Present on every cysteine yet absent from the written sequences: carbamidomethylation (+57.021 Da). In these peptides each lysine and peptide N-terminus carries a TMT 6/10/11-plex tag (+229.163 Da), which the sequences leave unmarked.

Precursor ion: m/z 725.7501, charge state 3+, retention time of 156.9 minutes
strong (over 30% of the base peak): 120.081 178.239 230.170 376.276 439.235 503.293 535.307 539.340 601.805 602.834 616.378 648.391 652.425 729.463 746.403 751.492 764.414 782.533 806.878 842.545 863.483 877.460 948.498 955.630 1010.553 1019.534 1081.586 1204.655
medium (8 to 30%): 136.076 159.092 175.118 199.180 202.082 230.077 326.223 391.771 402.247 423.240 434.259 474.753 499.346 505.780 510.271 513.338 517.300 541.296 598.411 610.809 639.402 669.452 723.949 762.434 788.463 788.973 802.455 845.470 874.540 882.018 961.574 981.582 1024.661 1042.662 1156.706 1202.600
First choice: GFTLNDAANSLLIITQVR 0.99
Modifications: only the fixed ones
Chemical formula: C94[13C]4H164N25[15N]O29
Theoretical neutral mass: 2174.2262 Da
Error: +1.0 ppm
Share of listed intensity explained: 43%
Bond coverage: 15 of 17
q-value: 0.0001
Species: Felis catus
What each peak is:
- y1 +R, 175.118
- y3 +QV, 402.247
- y4 +T, 503.293
- y5 +I, 616.378
- y6 +I, 729.463
- y7 +L, 842.545
- y8 +L, 955.630
- y9 +S, 1042.662
- y10 +N, 1156.706
- b2 +GF, 434.259
- b3 +T, 535.307
- b4 +L, 648.391
- b5 +N, 762.434
- b6 +D, 877.460
- b7 +A, 948.498
- b8 +A, 1019.534
- b3-H2O, 517.300
- b10-H2O, 1202.600
- int(NS), 202.082
- int(ND), 230.077
- Imm-F, 120.081
- cleaved tag, 230.170

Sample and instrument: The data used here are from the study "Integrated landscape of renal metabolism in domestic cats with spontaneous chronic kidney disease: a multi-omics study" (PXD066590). This sample is of Felis catus origin. Sample details: material: kidney medulla. The protease used was trypsin. What were the spectra measured on? Orbitrap Fusion Lumos.